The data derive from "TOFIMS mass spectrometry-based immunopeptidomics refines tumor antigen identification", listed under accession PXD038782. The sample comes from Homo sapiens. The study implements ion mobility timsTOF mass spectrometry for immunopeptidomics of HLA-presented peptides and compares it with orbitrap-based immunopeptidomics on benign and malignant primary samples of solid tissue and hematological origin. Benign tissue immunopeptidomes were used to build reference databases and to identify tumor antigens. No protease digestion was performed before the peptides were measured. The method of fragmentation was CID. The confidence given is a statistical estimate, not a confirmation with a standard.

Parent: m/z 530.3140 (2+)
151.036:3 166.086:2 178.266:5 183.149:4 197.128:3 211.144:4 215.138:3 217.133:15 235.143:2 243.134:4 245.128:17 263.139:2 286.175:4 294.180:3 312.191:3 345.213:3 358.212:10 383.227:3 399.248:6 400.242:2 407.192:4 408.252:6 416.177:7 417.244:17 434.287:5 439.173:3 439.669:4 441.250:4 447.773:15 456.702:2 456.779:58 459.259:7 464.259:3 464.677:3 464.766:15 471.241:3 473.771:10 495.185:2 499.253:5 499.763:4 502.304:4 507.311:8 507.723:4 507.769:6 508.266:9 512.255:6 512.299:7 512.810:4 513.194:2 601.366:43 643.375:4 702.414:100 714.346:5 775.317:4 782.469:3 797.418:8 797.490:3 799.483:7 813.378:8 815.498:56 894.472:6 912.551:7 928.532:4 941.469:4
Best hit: FPITAIREI
Estimated confidence: 60%
Also possible: FPITALREI, 35%
Mass alone cannot separate the I and L versions.
Peak assignments (top candidate):
y3: 417.244
y5: 601.366
y6: 702.414
y7: 815.498
y7^2: 408.252
y8: 912.551
y8^2: 456.779
b2: 245.128
b3: 358.212
b4: 459.259
b6: 643.375
b7: 799.483
b7^2: 400.242
b8: 928.532
b8^2: 464.766
y2-H2O: 243.134
y7-H2O: 797.490
y7-H2O^2: 399.248
y8-H2O^2: 447.773
b4-H2O: 441.250
a2: 217.133
PI-CO internal: 183.149
IT-H2O internal: 197.128
PI internal: 211.144
IT internal: 215.138
ITA internal: 286.175
PIT-H2O internal: 294.180
PIT internal: 312.191
PITA internal: 383.227